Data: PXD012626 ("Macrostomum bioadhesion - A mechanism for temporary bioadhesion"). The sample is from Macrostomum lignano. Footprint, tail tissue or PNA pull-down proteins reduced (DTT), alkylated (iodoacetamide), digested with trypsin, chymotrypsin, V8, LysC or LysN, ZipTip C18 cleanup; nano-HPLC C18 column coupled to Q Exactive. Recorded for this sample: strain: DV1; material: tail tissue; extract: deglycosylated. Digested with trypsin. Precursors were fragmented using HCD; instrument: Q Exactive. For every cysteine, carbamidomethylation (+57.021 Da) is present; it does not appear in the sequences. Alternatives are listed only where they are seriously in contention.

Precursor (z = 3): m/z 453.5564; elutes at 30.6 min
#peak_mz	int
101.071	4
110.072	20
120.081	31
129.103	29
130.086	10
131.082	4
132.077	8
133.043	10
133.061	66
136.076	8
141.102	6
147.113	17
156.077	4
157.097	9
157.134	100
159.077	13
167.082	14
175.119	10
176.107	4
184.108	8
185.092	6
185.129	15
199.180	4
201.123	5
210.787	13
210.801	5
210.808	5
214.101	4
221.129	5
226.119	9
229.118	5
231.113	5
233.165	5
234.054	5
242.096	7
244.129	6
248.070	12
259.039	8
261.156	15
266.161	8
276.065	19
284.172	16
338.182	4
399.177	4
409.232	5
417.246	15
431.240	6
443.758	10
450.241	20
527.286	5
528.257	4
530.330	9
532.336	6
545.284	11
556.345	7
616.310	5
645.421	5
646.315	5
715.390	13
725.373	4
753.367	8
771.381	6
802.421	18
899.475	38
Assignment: AIDCPSGINFHK, almost certain
Error: +1.8 ppm | Share of listed intensity explained: 58% | Bonds covered: 8 of 11 | Residues the ladder does not order: A1-I2, D3-C4, G7-I8
Annotation: 110.072 is imm(H), 120.081 is imm(F), 129.103 is y1-H2O, 130.086 is y1-NH3, 133.043 is imm(C(cam)), 147.113 is y1, 157.097 is internal PS-CO, 157.134 is a2, 167.082 is internal PS-H2O, 185.092 is internal PS, 185.129 is b2, 201.123 is internal ID-CO, 229.118 is internal ID, 248.070 is internal DC-CO, 266.161 is y2-H2O, 276.065 is internal DC, 284.172 is y2, 399.177 is internal NFH, 431.240 is y3, 450.241 is y8 2+, 528.257 is y4-NH3, 545.284 is y4, 616.310 is internal PSGINF, 715.390 is y6, 802.421 is y7, 899.475 is y8